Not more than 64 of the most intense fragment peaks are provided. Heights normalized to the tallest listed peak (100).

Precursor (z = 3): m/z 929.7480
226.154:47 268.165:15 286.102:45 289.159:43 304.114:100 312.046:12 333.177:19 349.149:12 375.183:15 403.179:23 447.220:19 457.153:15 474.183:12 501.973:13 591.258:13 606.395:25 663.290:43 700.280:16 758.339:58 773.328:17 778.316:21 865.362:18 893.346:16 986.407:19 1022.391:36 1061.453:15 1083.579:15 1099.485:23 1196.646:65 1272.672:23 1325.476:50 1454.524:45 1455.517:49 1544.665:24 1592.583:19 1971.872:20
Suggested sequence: TSDVSTPKPAVIHECAEEDDSENGEK
Confidence: firm, 99%
Formula: C113H179N31O49S; Calculated mass: 2786.2189 Da; Mass error: +1.2 ppm; Share of listed intensity explained: 65%; Cleavages seen: 14 of 25; Precursor neutral mass: 2786.222 Da; Stretches of unproven order: T1-D3, S5-T6, P7-K8, P9-V11, C15-E17, S21-E22, G24-K26
Assignments: 226.154 (int PK); 268.165 (int PAV); 286.102 (b3-H2O+); 304.114 (b3+); 333.177 (y3+); 403.179 (b4+); 447.220 (y4+); 591.258 (b6+); 606.395 (int PKPAVI); 663.290 (y6+); 778.316 (y7+); 893.346 (y8+); 986.407 (y18++); 1022.391 (y9+); 1083.579 (b11+); 1196.646 (b12+); 1325.476 (y12+); 1454.524 (y13+); 1455.517 (y13+ 13C)

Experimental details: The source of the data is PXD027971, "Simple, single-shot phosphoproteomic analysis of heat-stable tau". Species listed for the study: Macaca mulatta and Rattus norvegicus. Sample details: material: dorsolateral prefrontal cortex; time: 25.3 years of age; age group: aged; extract: heat-stable fraction, total lysate (unenriched). Digested with trypsin. Mass spectrometer: Q Exactive.